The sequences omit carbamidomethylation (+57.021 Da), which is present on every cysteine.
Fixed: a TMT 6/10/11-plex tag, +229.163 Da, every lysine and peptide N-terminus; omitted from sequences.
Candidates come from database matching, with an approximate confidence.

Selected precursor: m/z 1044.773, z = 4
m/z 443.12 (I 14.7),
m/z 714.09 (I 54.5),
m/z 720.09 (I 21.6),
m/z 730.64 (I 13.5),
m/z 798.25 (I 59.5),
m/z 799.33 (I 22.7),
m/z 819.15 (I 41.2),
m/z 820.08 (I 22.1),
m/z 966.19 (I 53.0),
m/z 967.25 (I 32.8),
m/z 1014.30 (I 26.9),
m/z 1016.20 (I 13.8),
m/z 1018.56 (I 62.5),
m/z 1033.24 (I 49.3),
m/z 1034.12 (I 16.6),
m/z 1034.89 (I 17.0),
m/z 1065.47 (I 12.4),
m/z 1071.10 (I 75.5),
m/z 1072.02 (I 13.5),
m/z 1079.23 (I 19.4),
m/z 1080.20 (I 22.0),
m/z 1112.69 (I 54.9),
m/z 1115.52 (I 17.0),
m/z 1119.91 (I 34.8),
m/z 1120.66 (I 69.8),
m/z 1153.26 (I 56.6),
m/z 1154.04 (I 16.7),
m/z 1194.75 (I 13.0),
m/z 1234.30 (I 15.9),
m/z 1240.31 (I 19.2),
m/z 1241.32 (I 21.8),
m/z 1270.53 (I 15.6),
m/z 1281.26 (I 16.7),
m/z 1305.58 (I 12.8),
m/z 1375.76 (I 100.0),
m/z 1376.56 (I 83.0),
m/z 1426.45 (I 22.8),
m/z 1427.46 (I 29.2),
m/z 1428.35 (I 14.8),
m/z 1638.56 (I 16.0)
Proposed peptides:
1) VLPCVPSEEWPNPPTLQEAGLSHTEVLFVQDLTDE - 0.60
2) something else - 0.40
Precursor neutral mass: 4175.063 Da
Interpreted peaks: [(720.09, "y6"), (819.15, "y7"), (966.19, "y8"), (1079.23, "y9"), (1270.53, "y23(2+)"), (1375.76, "y25(2+)"), (798.25, "b5"), (1240.31, "b9"), (799.33, "b5+i"), (820.08, "y7+i"), (967.25, "y8+i")]

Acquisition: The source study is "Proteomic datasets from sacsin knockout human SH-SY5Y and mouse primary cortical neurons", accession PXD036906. Species: Mus musculus. Protein cleavage by trypsin. Frag. method: CID. Fragment m/z values are accurate only to about 0.5.